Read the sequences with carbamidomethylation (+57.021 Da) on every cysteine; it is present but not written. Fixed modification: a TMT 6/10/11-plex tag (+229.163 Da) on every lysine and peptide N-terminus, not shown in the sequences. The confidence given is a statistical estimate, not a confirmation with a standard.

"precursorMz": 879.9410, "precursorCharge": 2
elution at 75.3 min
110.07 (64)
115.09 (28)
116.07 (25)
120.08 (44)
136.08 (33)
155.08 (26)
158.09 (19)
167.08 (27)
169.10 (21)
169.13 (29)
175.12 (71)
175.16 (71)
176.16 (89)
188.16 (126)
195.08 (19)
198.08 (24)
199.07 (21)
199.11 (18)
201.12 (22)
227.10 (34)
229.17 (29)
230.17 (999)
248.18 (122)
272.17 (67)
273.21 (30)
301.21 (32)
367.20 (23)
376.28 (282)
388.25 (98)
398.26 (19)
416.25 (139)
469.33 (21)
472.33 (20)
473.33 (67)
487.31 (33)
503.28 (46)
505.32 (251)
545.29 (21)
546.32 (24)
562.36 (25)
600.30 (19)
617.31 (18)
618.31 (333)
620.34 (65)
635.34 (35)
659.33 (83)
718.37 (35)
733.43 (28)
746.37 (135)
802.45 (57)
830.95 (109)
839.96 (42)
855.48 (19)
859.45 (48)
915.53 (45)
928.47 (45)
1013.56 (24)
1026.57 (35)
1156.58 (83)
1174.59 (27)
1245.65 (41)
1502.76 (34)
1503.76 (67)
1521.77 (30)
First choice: WSDQLS[+79.9663]LDEK
Est. probability: 0.99
Molecular formula: C69[13C]8H122N15[15N]2O27P | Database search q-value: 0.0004 | Species: Homo sapiens | Precursor neutral mass: 1757.867 Da | Order not fixed by the main ion series: none
Annotated peaks:
| m/z | ion |
|---|---|
| 230.17 | intact tag |
| 376.28 | y1+ |
| 388.25 | a1+ |
| 416.25 | b1+ |
| 487.31 | y2-H2O+ |
| 503.28 | b2+ |
| 505.32 | y2+ |
| 600.30 | b3-H2O+ |
| 618.31 | b3+ |
| 620.34 | y3+ |
| 718.37 | a4+ |
| 733.43 | y4+ |
| 746.37 | b4+ |
| 802.45 | y5-H3PO4+ |
| 830.95 | precursor-H3PO4++ |
| 859.45 | b5+ |
| 915.53 | y6-H3PO4+ |
| 928.47 | b6-H3PO4+ |
| 1156.58 | b8-H3PO4+ |
| 1245.65 | y9-H3PO4+ |

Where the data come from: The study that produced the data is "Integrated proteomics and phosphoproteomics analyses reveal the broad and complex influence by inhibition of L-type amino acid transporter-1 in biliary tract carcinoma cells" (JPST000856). The sample originates from Homo sapiens. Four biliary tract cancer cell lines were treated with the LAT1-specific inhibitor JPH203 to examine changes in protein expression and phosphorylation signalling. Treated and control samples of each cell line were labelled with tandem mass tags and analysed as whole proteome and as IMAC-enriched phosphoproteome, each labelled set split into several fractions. Experimental condition: strain: KKU-213; material: biliary tract cancer cells; extract: IMAC phosphopeptide enrichment. The digesting enzyme was trypsin. Tandem mass spectra were obtained on Q Exactive.